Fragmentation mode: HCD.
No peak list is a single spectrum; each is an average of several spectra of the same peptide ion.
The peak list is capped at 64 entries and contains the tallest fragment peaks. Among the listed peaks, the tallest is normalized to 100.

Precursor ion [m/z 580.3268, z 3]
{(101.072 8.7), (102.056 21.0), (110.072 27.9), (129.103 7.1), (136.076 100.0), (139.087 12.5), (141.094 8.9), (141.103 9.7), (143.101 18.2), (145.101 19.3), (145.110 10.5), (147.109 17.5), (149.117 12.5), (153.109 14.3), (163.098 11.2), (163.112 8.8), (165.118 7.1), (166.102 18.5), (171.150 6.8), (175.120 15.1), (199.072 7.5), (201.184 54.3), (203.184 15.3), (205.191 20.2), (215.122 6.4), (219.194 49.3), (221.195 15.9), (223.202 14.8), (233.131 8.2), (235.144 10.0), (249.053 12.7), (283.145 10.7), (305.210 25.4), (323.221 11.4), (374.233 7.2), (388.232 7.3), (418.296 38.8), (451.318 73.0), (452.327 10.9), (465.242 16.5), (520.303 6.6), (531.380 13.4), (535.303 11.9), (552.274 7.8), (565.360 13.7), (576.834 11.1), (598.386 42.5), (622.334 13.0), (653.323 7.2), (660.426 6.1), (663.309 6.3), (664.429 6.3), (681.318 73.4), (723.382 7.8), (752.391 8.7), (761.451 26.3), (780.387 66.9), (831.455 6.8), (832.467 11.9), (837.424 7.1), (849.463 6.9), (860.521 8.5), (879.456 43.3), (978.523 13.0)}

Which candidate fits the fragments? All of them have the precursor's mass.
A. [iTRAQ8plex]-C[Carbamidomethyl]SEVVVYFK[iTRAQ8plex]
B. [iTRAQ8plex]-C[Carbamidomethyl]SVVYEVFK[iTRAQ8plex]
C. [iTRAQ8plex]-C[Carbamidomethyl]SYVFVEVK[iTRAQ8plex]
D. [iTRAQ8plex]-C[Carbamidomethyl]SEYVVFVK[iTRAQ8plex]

A.

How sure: confident, 99%
Assigned peaks: imm(Y) at 136.076; b3 at 681.318; y1 at 451.318; b4 at 780.387; b5 at 879.456; y2 at 598.386; y3 at 761.451; whole tag at 305.210; imm(E) at 102.056; b1 at 465.242; b6 at 978.523; y1 M+1 at 452.327; a4 at 752.391; y4 at 860.521; b2 at 552.274; a3 at 653.323; b3-H2O at 663.309